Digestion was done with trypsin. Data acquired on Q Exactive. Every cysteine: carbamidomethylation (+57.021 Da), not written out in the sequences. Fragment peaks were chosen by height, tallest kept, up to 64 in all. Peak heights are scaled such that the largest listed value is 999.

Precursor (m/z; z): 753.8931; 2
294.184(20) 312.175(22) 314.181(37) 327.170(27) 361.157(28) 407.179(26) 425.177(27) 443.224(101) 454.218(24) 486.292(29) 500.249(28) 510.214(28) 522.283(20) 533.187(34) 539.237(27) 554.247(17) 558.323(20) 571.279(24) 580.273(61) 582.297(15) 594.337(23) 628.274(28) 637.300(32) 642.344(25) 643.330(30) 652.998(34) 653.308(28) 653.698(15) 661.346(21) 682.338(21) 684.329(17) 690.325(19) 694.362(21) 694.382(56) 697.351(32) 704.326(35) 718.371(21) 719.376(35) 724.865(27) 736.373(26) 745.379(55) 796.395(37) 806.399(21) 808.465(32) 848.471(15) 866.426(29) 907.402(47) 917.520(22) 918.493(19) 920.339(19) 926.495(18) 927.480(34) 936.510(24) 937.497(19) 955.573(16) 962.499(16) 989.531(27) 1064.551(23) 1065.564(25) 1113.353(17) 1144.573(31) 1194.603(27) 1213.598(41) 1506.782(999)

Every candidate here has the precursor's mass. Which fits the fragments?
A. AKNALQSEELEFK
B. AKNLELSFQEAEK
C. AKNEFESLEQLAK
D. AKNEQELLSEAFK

Pick D, AKNEQELLSEAFK. Matched b and y ions by option: 4 for A, 2 for B, 4 for C and 10 for D.

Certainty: firm, 99%
Labelled peaks: 294.184 y2, 314.181 b3, 443.224 b4, 554.247 b5-NH3, 571.279 b5, 694.382 y6, 718.371 y12 2+, 745.379 precursor-NH3 2+, 796.395 b7-NH3, 918.493 y8-H2O, 926.495 b8, 936.510 y8, 1064.551 y9, 1213.598 b11, 1506.782 precursor